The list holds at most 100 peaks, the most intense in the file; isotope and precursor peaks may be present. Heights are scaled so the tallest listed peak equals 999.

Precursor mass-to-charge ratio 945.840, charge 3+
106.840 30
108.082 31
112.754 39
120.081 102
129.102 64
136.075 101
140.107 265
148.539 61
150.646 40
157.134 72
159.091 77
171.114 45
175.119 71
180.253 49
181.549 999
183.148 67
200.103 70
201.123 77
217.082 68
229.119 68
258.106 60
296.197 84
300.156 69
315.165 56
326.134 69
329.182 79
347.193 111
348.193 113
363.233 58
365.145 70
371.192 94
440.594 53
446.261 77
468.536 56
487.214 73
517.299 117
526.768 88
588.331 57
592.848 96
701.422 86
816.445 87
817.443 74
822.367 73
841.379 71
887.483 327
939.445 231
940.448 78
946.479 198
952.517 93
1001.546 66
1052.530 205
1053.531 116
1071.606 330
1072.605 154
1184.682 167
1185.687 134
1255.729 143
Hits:
#1 YK(+56.03)EEYAVLISEAQAIK(+56.03)ADLAAVEAK (0.90)
Molecular formula: C129H207N29O42 | Explained intensity: 55% | Bond coverage: 13 of 24 | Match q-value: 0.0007 | From protein: Cytoplasmic dynein 1 heavy chain 1 (DYNC1H1, Q14204) | Position in protein: 3447-3471 | Precursor neutral mass: 2834.498 Da | Order not fixed by the main ion series: Y1-K2, E3-V7, I9-Q13, E23-K25
Identified fragments:
ion	m/z
y3 +EAK	347.193
y4 +V	446.261
y5 +A	517.299
y6 +A	588.331
y7 +L	701.422
y8 +D	816.445
y9 +A	887.483
y10 +K(+56.03)	1071.606
y11 +I	1184.682
y11^2	592.848
y12 +A	1255.729
b2 +YK(+56.03)	348.193
b7	939.445
b8 +L	1052.530
b8^2	526.768
y1-H2O	129.102
y2-NH3	201.123
y3-H2O	329.182
b6-H2O	822.367
int(AV)	171.114
int(AQ)	200.103
int(SE)	217.082
int(DL)	229.119
int(ADL)	300.156
int(K(+56.03)AD)	371.192
immonium Y	136.075
y8 isotope	817.443
b7 isotope	940.448
b8 isotope	1053.531
y10 isotope	1072.605
y11 isotope	1185.687

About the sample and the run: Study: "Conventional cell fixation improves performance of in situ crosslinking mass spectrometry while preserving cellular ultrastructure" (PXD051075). The study's record names Escherichia coli and Homo sapiens. For digestion, trypsin was used. Tandem mass spectra were obtained on Orbitrap Eclipse by means of HCD fragmentation.